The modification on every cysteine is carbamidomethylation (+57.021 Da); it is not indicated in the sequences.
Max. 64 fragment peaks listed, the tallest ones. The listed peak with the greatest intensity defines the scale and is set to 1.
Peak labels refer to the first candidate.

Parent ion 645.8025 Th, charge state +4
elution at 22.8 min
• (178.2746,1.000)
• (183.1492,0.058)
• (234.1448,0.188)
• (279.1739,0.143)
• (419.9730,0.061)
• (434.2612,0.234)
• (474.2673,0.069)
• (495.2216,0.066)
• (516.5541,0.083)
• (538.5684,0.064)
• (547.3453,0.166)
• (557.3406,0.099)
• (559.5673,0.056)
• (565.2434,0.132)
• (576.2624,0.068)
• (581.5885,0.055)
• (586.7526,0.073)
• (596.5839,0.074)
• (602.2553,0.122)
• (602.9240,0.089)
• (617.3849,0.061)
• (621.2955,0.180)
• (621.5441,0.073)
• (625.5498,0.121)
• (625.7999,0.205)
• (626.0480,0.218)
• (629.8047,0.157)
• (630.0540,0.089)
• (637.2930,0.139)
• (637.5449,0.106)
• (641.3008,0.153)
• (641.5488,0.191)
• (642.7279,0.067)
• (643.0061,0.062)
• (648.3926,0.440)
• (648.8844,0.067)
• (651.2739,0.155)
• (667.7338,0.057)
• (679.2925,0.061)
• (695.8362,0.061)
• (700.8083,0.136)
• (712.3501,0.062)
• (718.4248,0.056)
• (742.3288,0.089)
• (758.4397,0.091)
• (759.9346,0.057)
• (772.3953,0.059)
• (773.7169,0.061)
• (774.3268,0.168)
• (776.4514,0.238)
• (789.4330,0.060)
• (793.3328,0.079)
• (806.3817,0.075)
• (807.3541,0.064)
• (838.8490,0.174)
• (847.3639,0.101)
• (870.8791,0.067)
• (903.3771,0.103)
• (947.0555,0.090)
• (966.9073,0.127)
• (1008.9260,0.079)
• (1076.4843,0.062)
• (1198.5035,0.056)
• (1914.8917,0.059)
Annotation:
234.1448	y2 +SK
434.2612	y4 +SI
547.3453	y5 +I
648.3926	y6 +T
776.4514	y7 +Q
586.7526	b10 2+
651.2739	b11 2+ +E
700.8083	b12 2+ +V
774.3268	b13 2+ +M[Oxidation]
516.5541	b13 3+
838.8490	b14 2+ +E
559.5673	b14 3+
602.2553	b15 3+ +Q
966.9073	b16 2+ +Q
758.4397	y7-H2O
1008.9260	b17-NH3 2+
629.8047	precursor-CH4SO 4+
641.3008	precursor-H2O 4+
641.5488	precursor-NH3 4+
630.0540	precursor-CH4SO 4+ iso1
Interpretation: M[Oxidation]DESDRTAIHEVM[Oxidation]EQQTISISK
Probability: 90%
Other possibilities: nothing close
Modifications: oxidation on M1 and oxidation on M13
Error: -1.3 ppm
Explained intensity: 40%
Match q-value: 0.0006
Protein: DNA replication licensing factor MCM7 (MCM7, P38132)
Organism: Saccharomyces cerevisiae
Neutral mass: 2579.181 Da
Residues the ladder does not order: M1-H10, S19-I20, S21-K22

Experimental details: Sample organism: Saccharomyces cerevisiae. Sample details: run type: fraction series; material: purified MCM2-7 double hexamer-Sld3/Sld7 protein complex; treatment: BS3 crosslinking; dose: 5 mM BS3; extract: tryptic peptides, size exclusion enriched crosslinked peptides; fraction: SEC fraction 7. Digestion protease: trypsin. MS/MS acquired on Orbitrap Fusion Lumos.